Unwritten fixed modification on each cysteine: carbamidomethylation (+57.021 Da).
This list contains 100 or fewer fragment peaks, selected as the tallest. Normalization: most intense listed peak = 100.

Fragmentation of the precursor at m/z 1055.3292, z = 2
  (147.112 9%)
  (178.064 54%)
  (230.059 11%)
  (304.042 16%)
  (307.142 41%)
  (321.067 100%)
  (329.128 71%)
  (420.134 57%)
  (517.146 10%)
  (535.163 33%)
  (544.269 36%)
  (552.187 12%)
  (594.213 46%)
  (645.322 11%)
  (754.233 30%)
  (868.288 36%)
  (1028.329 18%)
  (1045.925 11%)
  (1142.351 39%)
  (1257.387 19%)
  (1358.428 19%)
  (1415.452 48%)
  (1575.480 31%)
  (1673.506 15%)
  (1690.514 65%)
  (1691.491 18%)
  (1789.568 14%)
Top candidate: CCVDCGTDNCNCGDDCK, 99%
Modifications: only the fixed ones; Molecular formula: C73H116N26O35S6; Intensity explained: 67%; Backbone bonds with an ion: 12 of 16; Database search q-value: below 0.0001; Organism: Nasonia vitripennis; Order taken from the database: N11-C12, G13-D15
Annotation: 147.112: y1, 307.142: y2, 321.067: b2, 420.134: b3, 517.146: b4-H2O, 535.163: b4, 594.213: y5, 868.288: y7, 1028.329: y8, 1142.351: y9, 1257.387: y10, 1358.428: y11, 1415.452: y12, 1575.480: y13, 1690.514: y14, 1789.568: y15

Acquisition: Derived from Nasonia vitripennis. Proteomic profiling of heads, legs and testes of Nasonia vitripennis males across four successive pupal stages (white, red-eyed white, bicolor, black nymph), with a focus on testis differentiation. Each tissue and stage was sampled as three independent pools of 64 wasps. Enzyme used for proteolysis: trypsin. Recorded on Q Exactive HF.